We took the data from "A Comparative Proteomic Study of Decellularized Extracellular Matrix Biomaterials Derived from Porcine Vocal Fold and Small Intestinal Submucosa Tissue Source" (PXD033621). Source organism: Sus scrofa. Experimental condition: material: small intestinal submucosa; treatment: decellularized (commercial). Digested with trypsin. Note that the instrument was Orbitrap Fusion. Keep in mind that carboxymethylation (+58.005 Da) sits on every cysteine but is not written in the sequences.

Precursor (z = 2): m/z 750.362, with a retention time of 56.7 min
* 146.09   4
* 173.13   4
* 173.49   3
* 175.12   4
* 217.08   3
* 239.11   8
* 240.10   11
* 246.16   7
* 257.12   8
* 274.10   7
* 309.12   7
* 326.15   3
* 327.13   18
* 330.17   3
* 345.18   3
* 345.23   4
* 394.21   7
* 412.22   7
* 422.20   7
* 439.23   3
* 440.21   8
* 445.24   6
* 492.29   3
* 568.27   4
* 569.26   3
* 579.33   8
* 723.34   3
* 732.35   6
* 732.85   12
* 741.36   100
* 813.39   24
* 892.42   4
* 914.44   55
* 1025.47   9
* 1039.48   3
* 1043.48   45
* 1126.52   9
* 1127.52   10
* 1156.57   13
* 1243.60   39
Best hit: QQSLETAM[Dioxidation]SFVAR
How sure: 90%
Formula: C62H102N18O23S; Measured neutral mass: 1498.709 Da
Assigned peaks:
y1	175.12
y2	246.16
y3	345.23
y4	492.29
y5	579.33
y7	813.39
y8	914.44
y9	1043.48
y10	1156.57
y11	1243.60
b2	257.12
y9-H2O	1025.47
b2-H2O	239.11
b2-NH3	240.10
b3-H2O	326.15
b3-NH3	327.13
b4-H2O	439.23
b4-NH3	440.21
b5-H2O	568.27
b5-NH3	569.26
precursor-H2O 2+	741.36
int SLE	330.17